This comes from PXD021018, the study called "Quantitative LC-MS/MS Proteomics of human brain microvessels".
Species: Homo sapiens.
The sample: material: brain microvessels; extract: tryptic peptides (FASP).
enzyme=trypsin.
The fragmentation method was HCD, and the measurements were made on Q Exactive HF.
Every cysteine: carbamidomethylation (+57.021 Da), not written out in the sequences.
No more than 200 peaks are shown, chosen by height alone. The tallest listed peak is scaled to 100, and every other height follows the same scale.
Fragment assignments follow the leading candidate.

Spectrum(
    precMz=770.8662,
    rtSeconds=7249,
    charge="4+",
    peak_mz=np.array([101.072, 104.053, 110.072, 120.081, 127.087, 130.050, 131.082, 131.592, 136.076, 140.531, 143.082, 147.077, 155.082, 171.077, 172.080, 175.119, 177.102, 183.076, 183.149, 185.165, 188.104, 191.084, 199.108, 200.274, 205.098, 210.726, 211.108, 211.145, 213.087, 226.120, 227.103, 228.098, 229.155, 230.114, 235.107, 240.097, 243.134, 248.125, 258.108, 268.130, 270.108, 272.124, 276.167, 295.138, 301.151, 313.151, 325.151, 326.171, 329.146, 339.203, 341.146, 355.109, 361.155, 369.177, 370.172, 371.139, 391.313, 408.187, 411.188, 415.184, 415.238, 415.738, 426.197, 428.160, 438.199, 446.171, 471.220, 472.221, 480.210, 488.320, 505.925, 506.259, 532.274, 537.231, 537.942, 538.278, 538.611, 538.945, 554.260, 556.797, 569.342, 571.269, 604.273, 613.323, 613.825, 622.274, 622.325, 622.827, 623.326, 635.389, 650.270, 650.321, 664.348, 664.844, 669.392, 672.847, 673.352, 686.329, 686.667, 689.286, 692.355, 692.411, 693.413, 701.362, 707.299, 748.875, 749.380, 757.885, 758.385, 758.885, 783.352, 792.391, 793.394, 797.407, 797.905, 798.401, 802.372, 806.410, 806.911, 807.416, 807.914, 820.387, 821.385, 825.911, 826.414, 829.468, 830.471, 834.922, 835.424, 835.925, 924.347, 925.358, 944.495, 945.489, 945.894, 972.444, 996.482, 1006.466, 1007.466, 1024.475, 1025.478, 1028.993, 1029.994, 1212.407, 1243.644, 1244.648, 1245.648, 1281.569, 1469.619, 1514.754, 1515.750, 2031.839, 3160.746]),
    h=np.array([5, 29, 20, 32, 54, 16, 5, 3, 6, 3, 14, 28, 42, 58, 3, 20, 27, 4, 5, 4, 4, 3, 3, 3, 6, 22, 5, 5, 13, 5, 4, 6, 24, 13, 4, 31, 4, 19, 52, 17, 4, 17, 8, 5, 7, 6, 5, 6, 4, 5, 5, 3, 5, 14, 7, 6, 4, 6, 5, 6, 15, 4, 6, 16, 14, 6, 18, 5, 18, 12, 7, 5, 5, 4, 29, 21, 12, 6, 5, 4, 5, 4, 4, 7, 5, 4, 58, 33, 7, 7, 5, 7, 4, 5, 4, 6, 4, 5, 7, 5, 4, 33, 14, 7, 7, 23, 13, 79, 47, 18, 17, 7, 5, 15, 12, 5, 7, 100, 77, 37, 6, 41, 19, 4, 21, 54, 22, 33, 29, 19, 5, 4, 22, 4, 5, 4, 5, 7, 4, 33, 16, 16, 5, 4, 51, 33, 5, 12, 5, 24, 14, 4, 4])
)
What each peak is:
  104.053 M immonium
  110.072 H immonium
  120.081 F immonium
  127.087 internal GP-CO
  143.082 internal P(ox)G-CO
  155.082 internal GP
  171.077 internal P(ox)G
  172.080 internal P(ox)G isotope
  175.119 y1
  177.102 a2
  205.098 b2
  211.108 internal PP(ox)
  213.087 internal PD
  240.097 internal P(ox)GS-H2O
  258.108 internal P(ox)GS
  268.130 internal P(ox)GP
  270.108 internal GPD
  272.124 internal P(ox)GT
  276.167 y2
  325.151 internal GPP(ox)G
  369.177 internal PP(ox)GT
  415.184 internal P(ox)SVD
  415.238 y7^2+
  415.738 y7^2+ isotope
  438.199 internal P(ox)GPP(ox)G
  446.171 internal P(ox)GSMG
  480.210 internal PP(ox)GPD
  488.320 y4
  537.231 internal PP(ox)GPDG
  537.942 y15^3+
  538.278 y15^3+ isotope
  538.611 y15^3+ 2nd isotope
  538.945 y15^3+ 3rd isotope
  556.797 y10-H2O^2+
  571.269 internal P(ox)GTP(ox)SV
  613.323 y11-H2O^2+
  613.825 y11-H2O^2+ isotope
  622.325 y11^2+
  622.827 y11^2+ isotope
  623.326 y11^2+ 2nd isotope
  635.389 y5
  672.847 y12^2+
  673.352 y12^2+ isotope
  686.329 y20^3+
  686.667 y20^3+ isotope
  692.355 y13-H2O^2+
  692.411 y6
  693.413 y6 isotope
  701.362 y13^2+
  748.875 y14-H2O^2+
  749.380 y14-H2O^2+ isotope
  757.885 y14^2+
  758.385 y14^2+ isotope
  758.885 y14^2+ 2nd isotope
  797.407 y15-H2O^2+
  797.905 y15-H2O^2+ isotope
  798.401 y15-H2O^2+ 2nd isotope
  806.410 y15^2+
  806.911 y15^2+ isotope
  807.416 y15^2+ 2nd isotope
  807.914 y15^2+ 3rd isotope
  825.911 y16-H2O^2+
  826.414 y16-NH3^2+
  829.468 y7
  830.471 y7 isotope
  834.922 y16^2+
  835.424 y16^2+ isotope
  835.925 y16^2+ 2nd isotope
  944.495 y8
  996.482 a11
  1006.466 b11-H2O
  1007.466 b11-H2O isotope
  1024.475 b11
  1025.478 b11 isotope
  1028.993 y20^2+
  1243.644 y11
  1244.648 y11 isotope
  1245.648 y11 2nd isotope
  1281.569 b14
  1514.754 y14
  1515.750 y14 isotope
Candidates:
  GFP(ox)GPP(ox)GPDGLP(ox)GSMGPP(ox)GTP(ox)SVDHGFLVTR	60%
  something else	40%